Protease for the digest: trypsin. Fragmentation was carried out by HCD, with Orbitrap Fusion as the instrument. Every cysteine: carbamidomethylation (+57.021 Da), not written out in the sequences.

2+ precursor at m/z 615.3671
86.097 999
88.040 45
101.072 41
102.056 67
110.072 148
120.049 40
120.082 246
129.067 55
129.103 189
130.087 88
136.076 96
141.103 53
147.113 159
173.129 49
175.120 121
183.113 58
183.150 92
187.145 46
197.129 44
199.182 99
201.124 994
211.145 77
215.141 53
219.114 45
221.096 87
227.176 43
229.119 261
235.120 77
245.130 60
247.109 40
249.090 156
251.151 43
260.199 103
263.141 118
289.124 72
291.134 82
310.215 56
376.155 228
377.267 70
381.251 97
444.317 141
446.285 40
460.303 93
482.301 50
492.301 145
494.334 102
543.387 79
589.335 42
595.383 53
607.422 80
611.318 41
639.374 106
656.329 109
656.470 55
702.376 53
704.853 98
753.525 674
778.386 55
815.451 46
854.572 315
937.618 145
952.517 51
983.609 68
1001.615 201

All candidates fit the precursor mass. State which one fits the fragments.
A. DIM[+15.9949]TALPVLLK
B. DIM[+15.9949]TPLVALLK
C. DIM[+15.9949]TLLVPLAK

B, which is DIM[+15.9949]TPLVALLK. Matched b and y ions per candidate: 8 for A, 11 for B and 7 for C.

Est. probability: 99%
Fragment matches: {"immonium L/I": 86.097, "a1+": 88.040, "y1-H2O+": 129.103, "y1-NH3+": 130.087, "y1+": 147.113, "int(PL-CO)": 183.150, "int(LL-CO)": 199.182, "a2+": 201.124, "int(PL)": 211.145, "int(M[+15.9949]T-CO)": 221.096, "int(LL)": 227.176, "b2+": 229.119, "int(M[+15.9949]T)": 249.090, "y2+": 260.199, "int(PLV)": 310.215, "b3+": 376.155, "y7++": 377.267, "int(PLVA)": 381.251, "y4+": 444.317, "y9-H2O++": 492.301, "int(PLVAL)": 494.334, "y5+": 543.387, "int(PLVALL)": 607.422, "y6+": 656.470, "y7+": 753.525, "y8+": 854.572, "b9-H2O+": 952.517, "y9+": 1001.615}